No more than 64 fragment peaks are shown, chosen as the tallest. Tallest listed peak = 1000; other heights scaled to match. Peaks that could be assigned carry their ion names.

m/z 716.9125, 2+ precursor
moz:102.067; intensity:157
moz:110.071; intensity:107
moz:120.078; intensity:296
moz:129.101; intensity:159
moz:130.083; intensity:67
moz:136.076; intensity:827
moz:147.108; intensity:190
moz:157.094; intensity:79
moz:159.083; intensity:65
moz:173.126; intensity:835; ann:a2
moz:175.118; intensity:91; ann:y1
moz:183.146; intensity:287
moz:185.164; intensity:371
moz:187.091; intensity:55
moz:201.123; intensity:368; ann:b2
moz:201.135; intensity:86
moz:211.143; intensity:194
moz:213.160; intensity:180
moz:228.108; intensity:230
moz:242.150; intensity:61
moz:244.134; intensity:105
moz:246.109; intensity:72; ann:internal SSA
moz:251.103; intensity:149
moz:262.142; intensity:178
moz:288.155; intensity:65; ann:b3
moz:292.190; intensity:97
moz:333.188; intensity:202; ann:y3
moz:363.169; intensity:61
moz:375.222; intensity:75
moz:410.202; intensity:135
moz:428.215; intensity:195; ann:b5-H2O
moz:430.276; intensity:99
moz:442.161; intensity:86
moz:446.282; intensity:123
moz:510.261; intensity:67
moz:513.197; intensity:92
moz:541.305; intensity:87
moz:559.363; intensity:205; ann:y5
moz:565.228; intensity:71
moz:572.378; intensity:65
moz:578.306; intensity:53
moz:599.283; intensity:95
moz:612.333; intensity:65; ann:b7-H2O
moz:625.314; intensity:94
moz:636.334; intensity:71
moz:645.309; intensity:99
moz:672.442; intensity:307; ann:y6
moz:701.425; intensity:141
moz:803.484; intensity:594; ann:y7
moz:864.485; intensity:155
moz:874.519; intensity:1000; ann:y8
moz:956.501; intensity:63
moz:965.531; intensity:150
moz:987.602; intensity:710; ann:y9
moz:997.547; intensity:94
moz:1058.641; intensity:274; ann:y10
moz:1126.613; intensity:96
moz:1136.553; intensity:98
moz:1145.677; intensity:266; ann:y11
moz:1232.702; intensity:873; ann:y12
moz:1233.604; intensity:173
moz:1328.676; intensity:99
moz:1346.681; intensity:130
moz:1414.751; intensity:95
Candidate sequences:
1) SISSALAMILLGTR | 0.99
PTMs: none
Elemental formula: C62H113N17O19S
Calculated monoisotopic mass: 1431.8119 Da
Share of listed intensity explained: 48%
Cleavages seen: 10 of 13
Observed mass: 1431.810 Da
Specificity: one end was not made by the enzyme

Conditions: The protease here was trypsin.